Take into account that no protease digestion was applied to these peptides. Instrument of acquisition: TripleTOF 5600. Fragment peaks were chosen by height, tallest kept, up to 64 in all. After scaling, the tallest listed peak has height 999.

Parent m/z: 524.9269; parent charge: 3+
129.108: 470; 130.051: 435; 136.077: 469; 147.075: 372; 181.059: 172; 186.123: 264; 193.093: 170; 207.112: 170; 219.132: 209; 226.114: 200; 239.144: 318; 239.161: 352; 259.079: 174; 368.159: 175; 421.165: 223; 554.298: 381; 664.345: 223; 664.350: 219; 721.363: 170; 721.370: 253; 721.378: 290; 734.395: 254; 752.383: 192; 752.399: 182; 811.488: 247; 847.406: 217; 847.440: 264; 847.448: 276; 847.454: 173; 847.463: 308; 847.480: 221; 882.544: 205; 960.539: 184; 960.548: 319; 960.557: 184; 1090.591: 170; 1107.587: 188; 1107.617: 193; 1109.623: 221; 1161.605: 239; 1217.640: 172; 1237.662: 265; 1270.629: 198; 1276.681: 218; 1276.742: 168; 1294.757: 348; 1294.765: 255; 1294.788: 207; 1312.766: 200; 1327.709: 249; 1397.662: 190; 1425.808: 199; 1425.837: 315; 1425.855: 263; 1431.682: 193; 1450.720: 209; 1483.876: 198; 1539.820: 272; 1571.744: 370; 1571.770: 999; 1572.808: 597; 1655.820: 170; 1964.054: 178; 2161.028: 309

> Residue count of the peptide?
13 residues long.

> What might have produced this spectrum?
MNGYFLIERGKNM [0.99]

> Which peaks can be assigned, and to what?
* 136.077 = imm(Y)
* 554.298 = y9 2+
* 664.345 = y11 2+
* 721.363 = y12 2+
* 847.448 = y7
* 960.539 = y8
* 1090.591 = y9-NH3
* 1107.587 = y9
* 1270.629 = y10
* 1327.709 = y11

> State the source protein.
Pro-cathepsin H (CTSH, P09668), residues 309 to 321.

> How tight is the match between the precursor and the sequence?
From the calculated m/z, 524.9269, an error of 0.0 ppm follows.